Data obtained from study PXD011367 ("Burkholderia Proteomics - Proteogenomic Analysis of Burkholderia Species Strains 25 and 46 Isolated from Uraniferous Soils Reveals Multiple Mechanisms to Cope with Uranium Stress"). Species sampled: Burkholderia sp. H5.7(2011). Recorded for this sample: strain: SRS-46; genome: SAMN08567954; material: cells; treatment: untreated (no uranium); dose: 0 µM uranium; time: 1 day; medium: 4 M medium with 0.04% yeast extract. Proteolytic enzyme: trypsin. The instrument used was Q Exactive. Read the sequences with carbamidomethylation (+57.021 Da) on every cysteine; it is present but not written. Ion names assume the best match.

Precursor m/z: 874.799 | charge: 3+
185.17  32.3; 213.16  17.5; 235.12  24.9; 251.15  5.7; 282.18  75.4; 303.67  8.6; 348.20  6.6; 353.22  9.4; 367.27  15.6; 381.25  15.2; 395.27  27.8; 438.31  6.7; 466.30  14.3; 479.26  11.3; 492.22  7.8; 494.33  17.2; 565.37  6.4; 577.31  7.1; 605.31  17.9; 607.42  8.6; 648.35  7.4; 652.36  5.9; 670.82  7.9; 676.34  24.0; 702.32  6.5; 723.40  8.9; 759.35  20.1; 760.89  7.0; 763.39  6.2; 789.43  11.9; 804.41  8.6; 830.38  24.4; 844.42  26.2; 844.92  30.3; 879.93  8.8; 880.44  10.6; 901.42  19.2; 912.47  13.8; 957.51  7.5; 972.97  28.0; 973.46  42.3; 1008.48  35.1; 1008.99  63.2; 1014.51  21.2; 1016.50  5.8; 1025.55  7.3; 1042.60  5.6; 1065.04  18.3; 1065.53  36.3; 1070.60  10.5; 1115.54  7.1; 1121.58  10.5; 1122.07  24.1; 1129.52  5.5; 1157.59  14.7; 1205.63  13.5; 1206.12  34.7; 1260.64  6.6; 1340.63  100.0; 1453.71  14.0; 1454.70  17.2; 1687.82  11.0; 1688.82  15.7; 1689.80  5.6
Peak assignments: 901.42 (y9) | 1014.51 (y10 +L) | 1129.52 (y11 +D) | 1340.63 (y13 +PN) | 670.82 (y13^2+) | 1453.71 (y14 +L) | 1687.82 (y16 +PH) | 844.42 (y16^2+) | 879.93 (y17^2+ +A) | 972.97 (y19^2+ +GE) | 1008.48 (y20^2+ +A) | 1065.04 (y21^2+ +L) | 1121.58 (y22^2+ +L) | 213.16 (b2 +VL) | 381.25 (b4 +PA) | 494.33 (b5 +L) | 607.42 (b6 +L) | 185.17 (a2) | 282.18 (int LPA) | 348.20 (int PHL) | 395.27 (int LPAL) | 844.92 (y16^2+ M+1) | 880.44 (y17^2+ M+1) | 973.46 (y19^2+ M+1) | 1008.99 (y20^2+ M+1) | 1122.07 (y22^2+ M+1) | 1454.70 (y14 M+1) | 1688.82 (y16 M+1)
Peptide candidates:
#1 VLPALLAGEAPHLPNDLSAGSYFGGR | highly likely, 90%
Chemical formula: C119H184N32O35; Intensity explained: 62%; Bonds covered: 12 of 25; Measured neutral mass: 2621.375 Da